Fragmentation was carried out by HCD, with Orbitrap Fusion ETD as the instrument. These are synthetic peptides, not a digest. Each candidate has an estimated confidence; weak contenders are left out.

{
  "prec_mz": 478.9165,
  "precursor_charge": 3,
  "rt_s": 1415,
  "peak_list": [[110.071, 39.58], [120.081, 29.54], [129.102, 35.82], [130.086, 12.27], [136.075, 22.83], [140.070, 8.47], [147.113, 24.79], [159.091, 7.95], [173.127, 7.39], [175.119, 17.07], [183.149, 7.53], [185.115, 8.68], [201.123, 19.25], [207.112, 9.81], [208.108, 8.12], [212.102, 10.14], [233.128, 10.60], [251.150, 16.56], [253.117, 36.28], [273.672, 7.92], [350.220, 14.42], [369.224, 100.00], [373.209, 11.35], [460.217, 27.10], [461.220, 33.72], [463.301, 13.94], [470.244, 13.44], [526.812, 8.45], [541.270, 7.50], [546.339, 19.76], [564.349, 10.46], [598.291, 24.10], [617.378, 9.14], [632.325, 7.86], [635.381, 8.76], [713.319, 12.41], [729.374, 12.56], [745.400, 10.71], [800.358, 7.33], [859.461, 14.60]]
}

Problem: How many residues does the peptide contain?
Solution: It contains 14 residues.

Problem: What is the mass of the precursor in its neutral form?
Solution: Mass (neutral) 1433.728 Da, computed as (m/z − 1.00728) × 3.

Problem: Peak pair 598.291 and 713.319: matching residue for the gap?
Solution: With a residue mass of 115.027, aspartate (D) matches the gap of 115.028.

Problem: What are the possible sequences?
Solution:
1) HLVLTASDGGDPPR, probability 0.99

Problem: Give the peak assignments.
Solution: 175.12 y1, 369.22 y3, 185.12 y3²⁺, 541.27 y5, 598.29 y6, 713.32 y7, 800.36 y8, 251.15 b2, 350.22 b3, 463.30 b4, 564.35 b5, 635.38 b6, 546.34 b5-H2O, 273.67 b5-H2O²⁺, 617.38 b6-H2O, 373.21 int LTAS, 110.07 immonium H

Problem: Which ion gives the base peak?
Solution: Ion: y3. m/z: 369.224. Corresponds to the last 3 residues (PPR), charge 1+.

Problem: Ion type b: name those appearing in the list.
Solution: b2, b3, b4, b5 and b6.